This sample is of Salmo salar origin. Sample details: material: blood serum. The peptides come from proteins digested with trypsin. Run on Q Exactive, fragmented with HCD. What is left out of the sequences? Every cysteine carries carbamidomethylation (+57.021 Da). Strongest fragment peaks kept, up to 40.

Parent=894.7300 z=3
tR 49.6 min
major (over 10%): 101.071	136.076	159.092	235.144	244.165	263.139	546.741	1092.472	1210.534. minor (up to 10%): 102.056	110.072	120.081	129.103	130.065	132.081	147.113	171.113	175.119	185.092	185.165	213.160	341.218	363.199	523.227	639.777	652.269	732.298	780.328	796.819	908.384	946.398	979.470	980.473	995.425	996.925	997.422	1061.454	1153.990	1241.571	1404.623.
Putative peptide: YVLGEQTWIEYWPSQQECTSR, carrying a sodium ion in place of a proton (+21.982 Da) at an undetermined site
P(correct): 90%
Measured neutral mass: 2681.168 Da
Peak annotations: immonium Q 101.07, immonium E 102.06, immonium Y 136.08, immonium W 159.09, internal-LG 171.11, y1 175.12, internal-PS 185.09, internal-VL-CO 185.17, internal-VL 213.16, a2 235.14, b2 263.14, y3 363.20, y4 523.23, y9 2+ 546.74, y10 2+ 639.78, y5 652.27, y6 780.33, y12 2+ 796.82, y7 908.38, y14 2+ 946.40, y8 995.43, y15 2+ 996.93, y15 2+ iso1 997.42, y9 1092.47, y18 2+ 1153.99, y19 2+ 1210.53, b10 1241.57, b11 1404.62